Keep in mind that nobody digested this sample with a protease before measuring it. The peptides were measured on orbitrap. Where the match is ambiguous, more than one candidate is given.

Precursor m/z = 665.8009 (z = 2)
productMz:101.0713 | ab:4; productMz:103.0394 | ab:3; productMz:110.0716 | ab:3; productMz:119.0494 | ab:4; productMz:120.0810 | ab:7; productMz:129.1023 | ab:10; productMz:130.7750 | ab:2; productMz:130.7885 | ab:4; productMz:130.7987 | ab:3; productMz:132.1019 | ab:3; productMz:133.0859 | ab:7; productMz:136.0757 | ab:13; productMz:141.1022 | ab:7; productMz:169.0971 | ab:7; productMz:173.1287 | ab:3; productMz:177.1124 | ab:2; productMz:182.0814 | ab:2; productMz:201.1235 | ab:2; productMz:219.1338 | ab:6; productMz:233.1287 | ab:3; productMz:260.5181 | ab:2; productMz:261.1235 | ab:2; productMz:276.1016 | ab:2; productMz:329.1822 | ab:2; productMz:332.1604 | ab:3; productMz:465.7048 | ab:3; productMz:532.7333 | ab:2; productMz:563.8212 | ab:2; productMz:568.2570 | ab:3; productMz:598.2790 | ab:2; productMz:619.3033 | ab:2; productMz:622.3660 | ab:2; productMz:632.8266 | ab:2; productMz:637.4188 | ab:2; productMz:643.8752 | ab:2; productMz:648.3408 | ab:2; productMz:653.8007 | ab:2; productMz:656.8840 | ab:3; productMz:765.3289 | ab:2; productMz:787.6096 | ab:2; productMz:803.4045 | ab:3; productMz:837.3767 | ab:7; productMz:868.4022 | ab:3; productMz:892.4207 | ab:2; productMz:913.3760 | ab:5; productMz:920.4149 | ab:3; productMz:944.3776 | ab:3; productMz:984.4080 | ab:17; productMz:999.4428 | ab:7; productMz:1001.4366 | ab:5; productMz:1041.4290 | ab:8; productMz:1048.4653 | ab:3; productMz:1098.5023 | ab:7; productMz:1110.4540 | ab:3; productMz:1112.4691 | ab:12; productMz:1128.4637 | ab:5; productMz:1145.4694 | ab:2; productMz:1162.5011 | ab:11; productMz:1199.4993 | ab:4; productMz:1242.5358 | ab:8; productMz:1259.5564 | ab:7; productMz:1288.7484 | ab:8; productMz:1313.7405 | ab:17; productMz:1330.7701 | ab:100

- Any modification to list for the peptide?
  Yes, specifically oxidation on M8.

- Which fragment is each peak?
  132.1019 y1 +L, 219.1338 y2 +S, 868.4022 y7, 999.4428 y8 +M, 1162.5011 y9 +Y, 1259.5564 y10 +P, 169.0971 b2 +AP, 332.1604 b3 +Y, 619.3033 b5 +MR, 837.3767 b7 +SM, 984.4080 b8 +M(ox), 1112.4691 b9 +Q, 1199.4993 b10 +S, 201.1235 y2-H2O, 329.1822 y3-H2O, 1098.5023 y9-CH4SO, 1145.4694 y9-NH3, 1242.5358 y10-NH3, 920.4149 b8-CH4SO, 1048.4653 b9-CH4SO, 141.1022 a2, 101.0713 immonium Q, 136.0757 immonium Y

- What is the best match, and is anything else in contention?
  APYMRSMM(ox)QSL (95%)

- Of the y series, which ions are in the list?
  y1, y2, y7, y8, y9 and y10.